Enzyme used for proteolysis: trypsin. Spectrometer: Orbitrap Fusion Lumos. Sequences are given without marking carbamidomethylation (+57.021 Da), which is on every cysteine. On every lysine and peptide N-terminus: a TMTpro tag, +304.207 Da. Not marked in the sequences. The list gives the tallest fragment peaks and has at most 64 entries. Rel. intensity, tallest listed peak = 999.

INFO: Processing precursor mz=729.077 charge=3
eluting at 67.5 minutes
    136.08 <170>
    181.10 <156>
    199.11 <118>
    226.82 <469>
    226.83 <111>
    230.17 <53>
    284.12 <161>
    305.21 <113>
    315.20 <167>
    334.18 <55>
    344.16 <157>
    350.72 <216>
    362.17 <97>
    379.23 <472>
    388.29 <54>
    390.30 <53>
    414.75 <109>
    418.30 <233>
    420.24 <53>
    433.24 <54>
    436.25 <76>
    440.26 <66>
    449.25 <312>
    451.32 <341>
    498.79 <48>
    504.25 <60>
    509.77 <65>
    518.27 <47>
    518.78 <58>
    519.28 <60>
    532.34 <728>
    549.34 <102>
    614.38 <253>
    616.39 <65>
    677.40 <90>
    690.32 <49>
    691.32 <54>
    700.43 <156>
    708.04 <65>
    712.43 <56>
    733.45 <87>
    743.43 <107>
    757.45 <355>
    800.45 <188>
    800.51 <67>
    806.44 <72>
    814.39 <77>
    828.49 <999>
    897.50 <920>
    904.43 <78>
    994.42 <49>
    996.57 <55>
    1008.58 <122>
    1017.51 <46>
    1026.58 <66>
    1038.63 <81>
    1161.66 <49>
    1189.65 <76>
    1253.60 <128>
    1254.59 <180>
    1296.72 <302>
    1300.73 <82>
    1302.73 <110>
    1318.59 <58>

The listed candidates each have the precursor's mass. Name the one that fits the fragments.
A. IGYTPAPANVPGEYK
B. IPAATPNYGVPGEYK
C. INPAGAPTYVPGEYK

Selected: C, INPAGAPTYVPGEYK. The b and y ion matches total 10 for A, 10 for B and 15 for C.

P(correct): 0.99
Fragment assignments: 828.49 [b6], 897.50 [y5], 532.34 [b2], 757.45 [b5], 451.32 [y1], 449.25 [y5 2+], 614.38 [y2], 418.30 [b1], 800.45 [y4], 136.08 [immonium Y], 284.12 [PGE internal], 344.16 [PTY-H2O internal], 181.10 [PT-H2O internal], 700.43 [b4], 1008.58 [b8-H2O], 199.11 [PT internal], 305.21 [cleaved tag], 743.43 [y3], 362.17 [PTY internal], 1189.65 [b9], 1026.58 [b8], 996.57 [y6], 390.30 [a1], 1161.66 [a9], 498.79 [y6 2+]